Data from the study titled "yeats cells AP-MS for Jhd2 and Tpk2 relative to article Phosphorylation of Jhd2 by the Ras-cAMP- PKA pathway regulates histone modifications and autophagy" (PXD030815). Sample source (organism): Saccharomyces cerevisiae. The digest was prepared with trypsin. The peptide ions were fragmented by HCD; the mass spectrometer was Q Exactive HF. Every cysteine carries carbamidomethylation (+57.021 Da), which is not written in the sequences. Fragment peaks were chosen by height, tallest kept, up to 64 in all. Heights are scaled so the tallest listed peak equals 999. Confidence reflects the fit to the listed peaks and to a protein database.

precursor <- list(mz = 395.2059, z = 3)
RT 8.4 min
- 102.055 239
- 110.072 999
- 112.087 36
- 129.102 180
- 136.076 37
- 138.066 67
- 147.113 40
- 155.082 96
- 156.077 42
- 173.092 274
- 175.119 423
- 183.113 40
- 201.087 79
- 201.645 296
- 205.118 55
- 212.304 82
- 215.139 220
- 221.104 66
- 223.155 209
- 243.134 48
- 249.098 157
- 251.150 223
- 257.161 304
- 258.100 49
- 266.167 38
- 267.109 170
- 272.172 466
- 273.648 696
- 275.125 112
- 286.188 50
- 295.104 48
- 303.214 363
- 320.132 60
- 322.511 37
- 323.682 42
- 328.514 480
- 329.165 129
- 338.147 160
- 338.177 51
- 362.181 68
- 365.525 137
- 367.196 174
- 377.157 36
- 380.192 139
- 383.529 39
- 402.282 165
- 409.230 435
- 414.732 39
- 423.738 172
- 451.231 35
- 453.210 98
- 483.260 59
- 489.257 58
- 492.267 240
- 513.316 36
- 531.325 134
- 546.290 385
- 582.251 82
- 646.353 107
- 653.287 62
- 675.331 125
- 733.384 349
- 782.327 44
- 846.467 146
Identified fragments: 102.055 (E immonium); 110.072 (H immonium); 112.087 (R-NH3 immonium); 173.092 (a2); 175.119 (y1); 201.087 (b2); 201.645 (y3^2); 223.155 (internal HL-CO); 249.098 (internal EH-H2O); 251.150 (internal HL); 257.161 (y4-H2O^2); 266.167 (y4^2); 267.109 (internal EH); 286.188 (y2-NH3); 303.214 (y2); 320.132 (b3-H2O); 323.682 (y5^2); 328.514 (y8^3); 338.147 (b3); 362.181 (internal EHL-H2O); 367.196 (y6^2); 380.192 (internal EHL); 402.282 (y3); 414.732 (y7-H2O^2); 423.738 (y7^2); 451.231 (b4); 453.210 (internal HLSD); 483.260 (y8-H2O^2); 492.267 (y8^2); 513.316 (y4-H2O); 531.325 (y4); 646.353 (y5); 653.287 (b6); 733.384 (y6); 782.327 (b7); 846.467 (y7)
Proposed sequence: AEHLSDEVKR
How sure: 99%
Explained intensity: 63%
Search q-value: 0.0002
From protein: Large ribosomal subunit protein uL3 (RPL3, P14126)
Position in protein: 107-116
Precursor neutral mass: 1182.596 Da
Peptide ends: one end was not made by the enzyme